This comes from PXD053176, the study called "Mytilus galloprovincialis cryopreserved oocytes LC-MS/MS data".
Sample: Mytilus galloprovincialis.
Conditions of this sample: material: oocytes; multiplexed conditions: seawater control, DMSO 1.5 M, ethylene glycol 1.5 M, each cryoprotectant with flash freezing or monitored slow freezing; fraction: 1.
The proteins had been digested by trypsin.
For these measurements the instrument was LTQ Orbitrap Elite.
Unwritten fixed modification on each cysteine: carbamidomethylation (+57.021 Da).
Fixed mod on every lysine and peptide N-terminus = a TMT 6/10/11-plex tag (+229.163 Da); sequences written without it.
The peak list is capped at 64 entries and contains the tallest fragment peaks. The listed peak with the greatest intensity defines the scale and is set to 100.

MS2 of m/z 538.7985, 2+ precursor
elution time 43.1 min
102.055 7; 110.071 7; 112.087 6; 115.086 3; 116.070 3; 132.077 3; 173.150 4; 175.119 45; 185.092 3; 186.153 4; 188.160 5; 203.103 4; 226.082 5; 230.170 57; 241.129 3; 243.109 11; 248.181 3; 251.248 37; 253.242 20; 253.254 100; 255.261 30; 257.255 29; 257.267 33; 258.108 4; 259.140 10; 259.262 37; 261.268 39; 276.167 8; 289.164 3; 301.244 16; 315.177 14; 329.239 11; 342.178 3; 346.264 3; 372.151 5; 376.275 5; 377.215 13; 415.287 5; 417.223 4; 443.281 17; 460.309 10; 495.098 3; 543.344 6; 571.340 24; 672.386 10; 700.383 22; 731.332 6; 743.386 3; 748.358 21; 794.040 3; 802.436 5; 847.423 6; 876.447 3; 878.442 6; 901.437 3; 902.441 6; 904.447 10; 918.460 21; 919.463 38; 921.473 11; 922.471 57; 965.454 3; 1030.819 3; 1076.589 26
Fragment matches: y1 = 175.119; y2 = 276.167; y3 = 377.215; y6 = 748.358; b1 = 329.239; b2 = 443.281; b3 = 571.340; b4 = 700.383; y2-NH3 = 259.140; y6-NH3 = 731.332; a1 = 301.244; a2 = 415.287; a3 = 543.344; a4 = 672.386; prec = 1076.589; int(NQE) = 372.151; imm(E) = 102.055; imm(R-NH3) = 112.087; cleaved tag = 230.170
Top candidate: VNQETTR
Posterior probability: 98%
PTMs: only the fixed ones
Molecular formula: C41[13C]4H78N13[15N]O16
Calculated monoisotopic mass: 1075.5825 Da
Share of listed intensity explained: 34%
Cleavages seen: 6 of 6
From protein: Hyaluronan-mediated motility receptor (MGAL_10B025959, A0A8B6HRJ2)
Location: 202-208